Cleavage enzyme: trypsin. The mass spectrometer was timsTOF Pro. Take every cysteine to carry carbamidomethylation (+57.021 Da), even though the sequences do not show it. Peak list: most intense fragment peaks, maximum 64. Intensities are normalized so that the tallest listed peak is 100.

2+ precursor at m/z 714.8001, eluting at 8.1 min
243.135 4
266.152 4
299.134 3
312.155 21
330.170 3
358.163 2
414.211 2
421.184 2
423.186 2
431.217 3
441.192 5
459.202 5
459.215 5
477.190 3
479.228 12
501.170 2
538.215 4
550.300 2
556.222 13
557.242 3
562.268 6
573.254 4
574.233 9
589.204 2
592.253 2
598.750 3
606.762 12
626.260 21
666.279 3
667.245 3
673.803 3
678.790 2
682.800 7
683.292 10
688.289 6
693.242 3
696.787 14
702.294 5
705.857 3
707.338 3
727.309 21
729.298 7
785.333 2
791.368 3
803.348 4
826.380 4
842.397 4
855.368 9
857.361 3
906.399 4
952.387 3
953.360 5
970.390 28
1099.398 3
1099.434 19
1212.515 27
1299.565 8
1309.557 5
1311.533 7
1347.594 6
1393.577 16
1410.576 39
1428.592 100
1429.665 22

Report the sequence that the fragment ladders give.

Taking the precursor at m/z 714.8001 with its charge of 2+, we get a neutral mass of 1427.586 Da.

Reading the y ions from the C-terminus, with water plus a proton (19.018) as the start:
y ion 479.228: +460.210 = unidentified residues
y ion 626.260: +147.032 = M(+15.99)
y ion 727.309: +101.049 = T
y ion 855.368: +128.059 = Q
y ion 970.390: +115.022 = D
y ion 1099.434: +129.044 = E
y ion 1212.515: +113.081 = L/I
y ion 1299.565: +87.050 = S
Difference between MH+ and the last y ion: 129.03 = E

b ions: N-terminus first, starting mass one proton (1.007):
b ion 330.170: +329.163 = unidentified residues
b ion 459.202: +129.032 = E
b ion 574.233: +115.031 = D
b ion 702.294: +128.061 = Q
b ion 803.348: +101.054 = T

These steps get as far as ESLEDQTM(ox)<460.210>, leaving the gaps open. Leu and Ile weigh the same, so both are written L.

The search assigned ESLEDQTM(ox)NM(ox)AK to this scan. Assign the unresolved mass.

Gap 460.210 -> NM(ox)AK (460.210)
Whole peptide: calculated 1427.591 Da, measured 1427.586.

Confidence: 0.99
Peak assignments: y4+ (479.228); y5+ (626.260); y6+ (727.309); y7+ (855.368); y8+ (970.390); y9+ (1099.434); y10+ (1212.515); y10++ (606.762); y11+ (1299.565); b3+ (330.170); b4+ (459.202); b5+ (574.233); b6+ (702.294); b7+ (803.348); y7-CH4SO+ (791.368); y8-CH4SO+ (906.399); y8-H2O+ (952.387); y8-NH3+ (953.360); y8-NH3++ (477.190); b3-H2O+ (312.155); b4-H2O+ (441.192); b5-H2O+ (556.222); b7-H2O+ (785.333); prec-CH4SO++ (682.800); prec+ (1428.592); internal LE (243.135); internal LED (358.163)